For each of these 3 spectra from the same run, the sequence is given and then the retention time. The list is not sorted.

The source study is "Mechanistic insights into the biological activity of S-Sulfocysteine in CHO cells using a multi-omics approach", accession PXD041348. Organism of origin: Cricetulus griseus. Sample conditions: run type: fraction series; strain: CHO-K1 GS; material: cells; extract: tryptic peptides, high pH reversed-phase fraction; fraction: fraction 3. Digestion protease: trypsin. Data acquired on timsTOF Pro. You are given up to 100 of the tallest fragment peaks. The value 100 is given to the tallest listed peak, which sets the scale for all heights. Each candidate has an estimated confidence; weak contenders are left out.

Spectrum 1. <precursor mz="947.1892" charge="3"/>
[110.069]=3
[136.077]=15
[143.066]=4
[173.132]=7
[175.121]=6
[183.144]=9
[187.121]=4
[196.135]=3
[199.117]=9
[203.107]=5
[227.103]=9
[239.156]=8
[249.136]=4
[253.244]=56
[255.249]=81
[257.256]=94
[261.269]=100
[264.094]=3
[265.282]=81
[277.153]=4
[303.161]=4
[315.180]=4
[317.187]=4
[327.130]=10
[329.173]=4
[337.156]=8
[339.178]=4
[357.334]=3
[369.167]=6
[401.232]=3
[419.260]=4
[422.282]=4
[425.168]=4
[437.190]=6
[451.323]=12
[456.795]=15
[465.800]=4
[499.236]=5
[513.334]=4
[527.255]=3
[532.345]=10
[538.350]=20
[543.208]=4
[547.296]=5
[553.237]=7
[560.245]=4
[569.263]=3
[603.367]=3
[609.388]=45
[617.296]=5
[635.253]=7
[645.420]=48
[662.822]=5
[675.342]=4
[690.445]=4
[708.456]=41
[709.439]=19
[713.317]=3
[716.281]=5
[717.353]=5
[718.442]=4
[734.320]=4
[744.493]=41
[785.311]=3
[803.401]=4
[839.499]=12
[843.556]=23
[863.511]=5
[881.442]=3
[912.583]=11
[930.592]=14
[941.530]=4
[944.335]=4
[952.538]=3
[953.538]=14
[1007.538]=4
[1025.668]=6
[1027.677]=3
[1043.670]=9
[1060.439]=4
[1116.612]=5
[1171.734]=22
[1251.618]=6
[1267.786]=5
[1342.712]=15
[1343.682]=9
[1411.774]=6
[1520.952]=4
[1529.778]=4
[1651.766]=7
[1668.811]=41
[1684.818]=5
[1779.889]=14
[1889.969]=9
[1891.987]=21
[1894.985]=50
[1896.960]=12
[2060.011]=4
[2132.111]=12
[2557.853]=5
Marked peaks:
645.420  b3
609.388  y3
1668.811  y12
708.456  y4
744.493  b4
843.556  b5
1171.734  b8
1891.987  y14-H2O
538.350  y2
136.077  immonium Y
1342.712  y9
930.592  b6
953.538  y6
1779.889  y13-NH3
451.323  y1
2132.111  b16
839.499  y5
912.583  b6-H2O
532.345  b2
327.130  internal PND
1043.670  b7
1651.766  y12-NH3
1025.668  b7-H2O
1116.612  y7
941.530  prec-NH3+++
690.445  y4-H2O
419.260  b1
734.320  internal PEYNMV
Peptide call: [+304.2071]-NLLVVSLQPNDPEYNMVASK[+304.2071]
Estimated confidence: confident
Elution time: 149.0 minutes

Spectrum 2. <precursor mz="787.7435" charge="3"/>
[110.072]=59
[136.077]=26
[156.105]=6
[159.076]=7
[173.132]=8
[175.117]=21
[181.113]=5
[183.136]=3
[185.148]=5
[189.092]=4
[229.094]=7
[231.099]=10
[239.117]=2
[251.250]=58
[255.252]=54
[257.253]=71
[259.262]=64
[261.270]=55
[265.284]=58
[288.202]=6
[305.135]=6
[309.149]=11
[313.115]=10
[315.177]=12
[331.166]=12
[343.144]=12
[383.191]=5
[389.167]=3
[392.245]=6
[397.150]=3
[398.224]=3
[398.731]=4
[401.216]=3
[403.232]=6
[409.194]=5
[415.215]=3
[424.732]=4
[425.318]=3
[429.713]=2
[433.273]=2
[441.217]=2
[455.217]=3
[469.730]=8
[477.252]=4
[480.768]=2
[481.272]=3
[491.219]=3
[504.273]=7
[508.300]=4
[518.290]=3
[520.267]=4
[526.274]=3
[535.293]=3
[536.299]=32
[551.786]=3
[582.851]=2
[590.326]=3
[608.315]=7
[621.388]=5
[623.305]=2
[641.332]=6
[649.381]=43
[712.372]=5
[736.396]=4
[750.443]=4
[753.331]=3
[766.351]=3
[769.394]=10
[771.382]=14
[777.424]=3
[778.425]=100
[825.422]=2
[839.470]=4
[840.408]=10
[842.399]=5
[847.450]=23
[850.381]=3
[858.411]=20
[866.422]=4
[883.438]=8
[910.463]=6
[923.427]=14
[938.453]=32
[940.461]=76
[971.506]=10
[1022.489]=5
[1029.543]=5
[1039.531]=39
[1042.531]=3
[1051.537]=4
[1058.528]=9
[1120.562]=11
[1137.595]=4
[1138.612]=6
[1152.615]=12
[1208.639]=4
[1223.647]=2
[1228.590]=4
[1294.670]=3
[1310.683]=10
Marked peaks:
778.425  b5
940.461  y9
110.072  immonium H
649.381  b4
1039.531  y10
938.453  b6
536.299  b3
175.117  y1
923.427  y9-NH3
1152.615  y11
1120.562  b8-H2O
769.394  y7
1310.683  y13
883.438  y8
229.094  internal GNG
159.076  internal SA
504.273  y4
910.463  a6
641.332  y5
392.245  b1
288.202  y2
403.232  y3
1022.489  y10-NH3
621.388  a4
712.372  y6
866.422  y8-NH3
1051.537  b7
520.267  y10++
508.300  a3
518.290  b3-H2O
1223.647  y12
Peptide call: [+304.2071]-SGSLEC[+57.0215]ISALVGNGAHTDLR
Estimated confidence: confident
Elution time: 121.1 minutes

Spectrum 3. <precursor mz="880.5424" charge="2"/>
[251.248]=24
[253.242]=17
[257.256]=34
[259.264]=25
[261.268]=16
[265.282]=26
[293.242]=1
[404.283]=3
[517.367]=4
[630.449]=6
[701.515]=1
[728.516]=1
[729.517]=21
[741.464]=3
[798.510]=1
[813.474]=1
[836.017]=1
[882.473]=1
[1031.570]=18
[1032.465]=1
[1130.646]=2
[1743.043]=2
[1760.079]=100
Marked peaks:
1760.079  prec
729.517  b4
1031.570  y7
630.449  b3
517.367  b2
404.283  b1
1130.646  y8
836.017  b10++
Peptide call: [+304.2071]-VLLVPGPEK[+304.2071]EA
Estimated confidence: confident
Elution time: 117.3 minutes